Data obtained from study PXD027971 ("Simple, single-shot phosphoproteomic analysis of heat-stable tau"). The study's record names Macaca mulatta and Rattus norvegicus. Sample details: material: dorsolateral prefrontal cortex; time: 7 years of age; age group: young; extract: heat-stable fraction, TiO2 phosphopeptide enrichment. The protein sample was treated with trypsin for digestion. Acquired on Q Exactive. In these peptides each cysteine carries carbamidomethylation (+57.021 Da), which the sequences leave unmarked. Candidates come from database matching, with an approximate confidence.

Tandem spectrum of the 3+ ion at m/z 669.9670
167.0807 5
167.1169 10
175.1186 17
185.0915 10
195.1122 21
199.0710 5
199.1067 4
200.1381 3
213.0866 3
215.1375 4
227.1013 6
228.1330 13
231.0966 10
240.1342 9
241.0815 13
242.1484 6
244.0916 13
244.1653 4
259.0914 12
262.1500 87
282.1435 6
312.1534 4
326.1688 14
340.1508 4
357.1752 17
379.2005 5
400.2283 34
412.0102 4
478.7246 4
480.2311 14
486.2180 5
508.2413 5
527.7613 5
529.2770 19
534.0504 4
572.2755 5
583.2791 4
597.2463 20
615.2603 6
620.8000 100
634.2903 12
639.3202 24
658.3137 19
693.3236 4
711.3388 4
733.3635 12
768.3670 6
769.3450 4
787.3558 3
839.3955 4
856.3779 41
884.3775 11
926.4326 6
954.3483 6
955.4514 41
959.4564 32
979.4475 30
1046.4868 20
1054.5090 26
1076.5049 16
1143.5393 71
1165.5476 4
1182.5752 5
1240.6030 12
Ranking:
1. EEINEIQVVS(+79.97)EEEPQR (prob. 99%)
Modified residues: phosphorylation on S10
Molecular formula: C80H131N22O36P
Error: -2.1 ppm
Cleavages seen: 9 of 15
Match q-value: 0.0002
Precursor neutral mass: 2006.879 Da
Order taken from the database: I3-N4, I6-V9, P14-Q15
Interpreted peaks:
- y1, 175.1186
- a2, 231.0966
- b2-H2O, 241.0815
- b2, 259.0914
- EIN internal, 357.1752
- y3, 400.2283
- b4, 486.2180
- y9-H3PO4++, 527.7613
- y4, 529.2770
- b5-H2O, 597.2463
- b5, 615.2603
- y5, 658.3137
- y6-H2O, 769.3450
- y6, 787.3558
- y7-H3PO4, 856.3779
- y7, 954.3483
- y8-H3PO4, 955.4514
- y9-H3PO4, 1054.5090
- y10-H3PO4, 1182.5752